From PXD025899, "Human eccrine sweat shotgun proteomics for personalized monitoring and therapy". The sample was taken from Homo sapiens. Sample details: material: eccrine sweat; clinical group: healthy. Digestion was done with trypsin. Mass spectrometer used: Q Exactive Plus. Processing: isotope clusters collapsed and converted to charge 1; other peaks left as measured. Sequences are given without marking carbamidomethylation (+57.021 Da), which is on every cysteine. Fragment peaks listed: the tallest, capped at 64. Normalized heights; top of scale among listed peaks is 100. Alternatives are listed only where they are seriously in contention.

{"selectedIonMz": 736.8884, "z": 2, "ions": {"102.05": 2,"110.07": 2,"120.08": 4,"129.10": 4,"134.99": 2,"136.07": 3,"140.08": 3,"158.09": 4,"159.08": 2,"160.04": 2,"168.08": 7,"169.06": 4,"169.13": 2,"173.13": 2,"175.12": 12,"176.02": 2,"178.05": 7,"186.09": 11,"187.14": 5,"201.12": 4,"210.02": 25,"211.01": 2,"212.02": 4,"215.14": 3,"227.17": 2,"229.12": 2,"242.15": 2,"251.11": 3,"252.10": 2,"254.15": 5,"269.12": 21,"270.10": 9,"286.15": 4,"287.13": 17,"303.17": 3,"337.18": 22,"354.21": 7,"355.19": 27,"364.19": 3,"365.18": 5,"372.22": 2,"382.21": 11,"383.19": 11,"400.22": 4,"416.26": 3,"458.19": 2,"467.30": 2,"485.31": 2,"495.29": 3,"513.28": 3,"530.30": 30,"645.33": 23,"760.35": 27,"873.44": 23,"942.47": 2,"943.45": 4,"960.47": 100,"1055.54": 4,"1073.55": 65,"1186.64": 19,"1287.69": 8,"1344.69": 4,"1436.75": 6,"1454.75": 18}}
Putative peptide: QGTILSIDDNLQR
Probability: 0.99
Lower-ranked matches: none in contention
Formula: C61H105N19O23
Error: -0.6 ppm
From protein: Desmoglein-1 (DSG1, Q02413)
Protein positions: 461-473
Species: Homo sapiens
Precursor neutral mass: 1471.762 Da
Termini: one end was not made by the enzyme
Residues whose order the peaks leave open: Q1-G2
Interpreted peaks: 960.47 (y8); 1073.55 (y9); 530.30 (y4); 760.35 (y6); 645.33 (y5); 873.44 (y7); 269.12 (b3-H2O); 1186.64 (y10); 287.13 (b3); 175.12 (y1); 186.09 (b2); 383.19 (b4-NH3); 382.21 (b4-H2O); 270.10 (b3-NH3); 1287.69 (y11); 168.08 (b2-H2O); 187.14 (TI-CO internal); 400.22 (b4); 943.45 (y8-NH3); 286.15 (y2-NH3); 201.12 (LS internal); 1055.54 (y9-H2O); 169.06 (b2-NH3); 158.09 (a2); 303.17 (y2); 513.28 (y4-NH3); 495.29 (b5-H2O); 416.26 (y3); 215.14 (TI internal); 173.13 (LS-CO internal); 242.15 (LQ internal); 159.08 (GT internal); 372.22 (a4); 942.47 (y8-H2O); 458.19 (IDDN internal); 229.12 (ID internal); 227.17 (IL internal)